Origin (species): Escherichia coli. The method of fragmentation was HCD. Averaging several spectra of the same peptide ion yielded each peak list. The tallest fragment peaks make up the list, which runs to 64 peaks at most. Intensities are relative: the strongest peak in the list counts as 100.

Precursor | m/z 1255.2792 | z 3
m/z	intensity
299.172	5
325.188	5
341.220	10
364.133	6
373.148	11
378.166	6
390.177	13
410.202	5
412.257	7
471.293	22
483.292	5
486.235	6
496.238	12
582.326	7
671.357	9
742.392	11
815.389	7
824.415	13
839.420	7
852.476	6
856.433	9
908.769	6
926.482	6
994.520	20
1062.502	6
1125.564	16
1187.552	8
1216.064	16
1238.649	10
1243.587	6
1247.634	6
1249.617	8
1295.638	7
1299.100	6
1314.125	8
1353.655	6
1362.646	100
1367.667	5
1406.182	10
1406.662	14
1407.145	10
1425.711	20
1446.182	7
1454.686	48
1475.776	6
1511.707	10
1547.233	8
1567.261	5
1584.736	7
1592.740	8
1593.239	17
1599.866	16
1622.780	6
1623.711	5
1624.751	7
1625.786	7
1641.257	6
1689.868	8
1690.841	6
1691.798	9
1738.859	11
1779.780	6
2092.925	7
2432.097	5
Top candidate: QNFLQTDASIN(deam)HGNSGGALVNSLGELMGINTLSFDK
Certainty: 0.45
Competing matches: QNFLQTDASINHGN(deam)SGGALVNSLGELMGINTLSFDK [0.35]; QNFLQTDASINHGNSGGALVN(deam)SLGELMGINTLSFDK [0.05]
Positional isomers that this scan does not fully resolve.
Organism: Escherichia coli
Fragment ions for the leading candidate: {"994.520": "y9+", "1125.564": "y10+", "824.415": "y7+", "390.177": "b3+", "496.238": "y4+", "1738.859": "y16+", "373.148": "b3-NH3+", "1238.649": "y11+", "341.220": "internal-GALV", "1249.617": "precursor-NH3+++", "1625.786": "b32-H2O++", "486.235": "b4-NH3+", "1622.780": "y32-NH3++", "1367.667": "y12+", "299.172": "internal-GGAL", "1567.261": "y31++"}